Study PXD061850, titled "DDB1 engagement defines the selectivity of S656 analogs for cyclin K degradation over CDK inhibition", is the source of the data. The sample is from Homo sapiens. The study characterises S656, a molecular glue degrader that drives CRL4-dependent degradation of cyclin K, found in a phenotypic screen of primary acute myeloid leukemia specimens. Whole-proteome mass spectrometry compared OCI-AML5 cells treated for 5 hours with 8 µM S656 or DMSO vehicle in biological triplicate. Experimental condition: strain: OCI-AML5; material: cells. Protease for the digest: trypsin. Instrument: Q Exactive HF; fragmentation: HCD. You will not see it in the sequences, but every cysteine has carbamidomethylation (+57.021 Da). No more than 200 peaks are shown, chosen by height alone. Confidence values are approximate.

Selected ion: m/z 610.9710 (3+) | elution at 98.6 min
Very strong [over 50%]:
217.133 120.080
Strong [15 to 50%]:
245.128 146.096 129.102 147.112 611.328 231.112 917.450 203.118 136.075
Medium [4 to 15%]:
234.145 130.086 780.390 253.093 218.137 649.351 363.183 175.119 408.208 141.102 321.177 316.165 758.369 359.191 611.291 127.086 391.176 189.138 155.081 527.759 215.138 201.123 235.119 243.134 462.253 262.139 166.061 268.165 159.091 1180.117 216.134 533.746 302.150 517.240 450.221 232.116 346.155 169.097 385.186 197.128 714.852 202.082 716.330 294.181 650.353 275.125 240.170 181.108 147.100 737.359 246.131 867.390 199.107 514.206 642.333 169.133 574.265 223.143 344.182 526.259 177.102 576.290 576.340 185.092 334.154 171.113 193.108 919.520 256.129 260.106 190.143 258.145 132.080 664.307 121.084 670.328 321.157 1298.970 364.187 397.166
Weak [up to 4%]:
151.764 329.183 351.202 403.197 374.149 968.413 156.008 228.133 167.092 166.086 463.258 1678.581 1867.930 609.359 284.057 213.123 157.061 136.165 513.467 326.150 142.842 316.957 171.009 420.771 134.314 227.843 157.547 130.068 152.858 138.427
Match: [Delta:H(2)C(2)]-FAASGGFLHHMAGLSSSK
Confidence in the match: fairly high
Not ruled out: none in contention
Monoisotopic mass: 1829.8883 Da | Explained intensity: 53% | Bonds covered: 13 of 17 | Source protein: Polymerase delta-interacting protein 3 (POLDIP3, Q9BY77) | Location: 201-218 | Order not shown by the fragments: F1-A2, A12-L14
Annotated peaks: 120.080 -> F immonium | 121.084 -> F immonium 13C | 129.102 -> y(1)-H2O | 130.086 -> y(1)-NH3 | 146.096 -> a(1) | 147.100 -> a(1) 13C | 147.112 -> y(1) | 171.113 -> int(GL) | 201.123 -> int(LS) | 202.082 -> int(SGG) | 216.134 -> y(2)-H2O | 217.133 -> a(2) | 218.137 -> a(2) 13C | 234.145 -> y(2) | 245.128 -> b(2) | 246.131 -> b(2) 13C | 258.145 -> int(GLS) | 260.106 -> int(MAG) | 275.125 -> int(HH) | 316.165 -> b(3) | 321.177 -> y(3) | 329.183 -> int(AGLS) | 385.186 -> b(4)-H2O | 397.166 -> int(HMAG) | 403.197 -> b(4) | 408.208 -> y(4) | 450.221 -> y(9)-H2O^2 | 517.240 -> b(6) | 526.259 -> b(10)^2 | 527.759 -> y(10)^2 | 649.351 -> y(7) | 650.353 -> y(7) 13C | 664.307 -> b(7) | 714.852 -> y(14)^2 | 758.369 -> y(15)^2 | 780.390 -> y(8) | 917.450 -> y(9)